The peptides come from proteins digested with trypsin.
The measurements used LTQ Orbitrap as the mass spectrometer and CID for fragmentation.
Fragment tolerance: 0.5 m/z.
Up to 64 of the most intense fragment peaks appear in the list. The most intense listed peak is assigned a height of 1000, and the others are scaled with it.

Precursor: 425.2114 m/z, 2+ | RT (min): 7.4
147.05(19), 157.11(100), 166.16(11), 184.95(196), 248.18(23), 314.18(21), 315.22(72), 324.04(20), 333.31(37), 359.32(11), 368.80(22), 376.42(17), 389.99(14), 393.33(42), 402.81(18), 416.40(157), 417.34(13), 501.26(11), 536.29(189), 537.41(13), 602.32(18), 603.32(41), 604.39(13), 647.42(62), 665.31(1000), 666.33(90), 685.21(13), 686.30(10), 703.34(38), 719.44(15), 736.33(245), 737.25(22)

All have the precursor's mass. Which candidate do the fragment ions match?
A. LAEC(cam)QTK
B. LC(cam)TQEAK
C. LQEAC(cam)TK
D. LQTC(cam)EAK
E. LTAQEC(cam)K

Answer A: LAEC(cam)QTK.

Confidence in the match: very high
Identified fragments:
| m/z | ion |
|---|---|
| 157.11 | a2+ |
| 184.95 | b2+ |
| 248.18 | y2+ |
| 314.18 | b3+ |
| 333.31 | y5++ |
| 368.80 | y6++ |
| 416.40 | parent-H2O++ |
| 536.29 | y4+ |
| 537.41 | y4+ M+1 |
| 602.32 | b5+ |
| 647.42 | y5-H2O+ |
| 665.31 | y5+ |
| 666.33 | y5+ M+1 |
| 703.34 | b6+ |
| 736.33 | y6+ |
| 737.25 | y6+ M+1 |